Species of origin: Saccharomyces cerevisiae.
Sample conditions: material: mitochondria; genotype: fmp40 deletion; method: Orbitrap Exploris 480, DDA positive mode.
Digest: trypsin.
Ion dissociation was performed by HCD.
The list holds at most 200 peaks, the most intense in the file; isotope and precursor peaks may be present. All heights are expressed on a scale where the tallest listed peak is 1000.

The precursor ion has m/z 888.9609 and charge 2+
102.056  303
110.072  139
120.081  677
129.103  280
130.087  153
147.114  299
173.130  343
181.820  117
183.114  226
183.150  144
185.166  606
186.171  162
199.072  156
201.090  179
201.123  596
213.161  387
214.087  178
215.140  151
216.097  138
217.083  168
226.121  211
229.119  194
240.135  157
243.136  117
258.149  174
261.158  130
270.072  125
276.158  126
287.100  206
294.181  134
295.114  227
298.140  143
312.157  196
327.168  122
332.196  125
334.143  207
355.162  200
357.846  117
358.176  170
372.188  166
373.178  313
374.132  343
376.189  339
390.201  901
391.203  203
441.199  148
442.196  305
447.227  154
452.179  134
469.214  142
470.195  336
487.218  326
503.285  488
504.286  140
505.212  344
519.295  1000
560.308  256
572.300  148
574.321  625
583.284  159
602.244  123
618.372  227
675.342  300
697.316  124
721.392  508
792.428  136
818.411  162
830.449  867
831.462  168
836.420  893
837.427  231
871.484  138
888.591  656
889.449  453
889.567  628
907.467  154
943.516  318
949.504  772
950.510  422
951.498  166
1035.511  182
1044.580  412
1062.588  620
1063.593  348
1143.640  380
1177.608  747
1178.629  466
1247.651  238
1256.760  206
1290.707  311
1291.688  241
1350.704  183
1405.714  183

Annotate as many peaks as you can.
y1	147.114
y2	276.158
y3	390.201
y4	503.285
y5	574.321
y6	721.392
y7	836.420
y8	949.504
y9	1062.588
y10	1177.608
y11	1290.707
y12	1405.714
b2	201.123
b3	258.149
b4	372.188
b5	487.218
y1-H2O	129.103
y1-NH3	130.087
y3-NH3	373.178
y7-H2O	818.411
y9-H2O	1044.580
b2-H2O	183.114
b3-H2O	240.135
b4-NH3	355.162
b5-NH3	470.195
b7-H2O	697.316
a2	173.130
internal DL	229.119
internal GND	287.100
internal DFA	334.143
internal SGND	374.132
internal LDF	376.189
internal LDFA	447.227
imm(E)	102.056
imm(F)	120.081
y3 13C	391.203
y4 13C	504.286
y7 13C	837.427
y8 13C	950.510
y9 13C	1063.593

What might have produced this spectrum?
LSGNDLDLLDFAINEK
P(correct): 0.99

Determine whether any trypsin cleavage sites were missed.
There are none.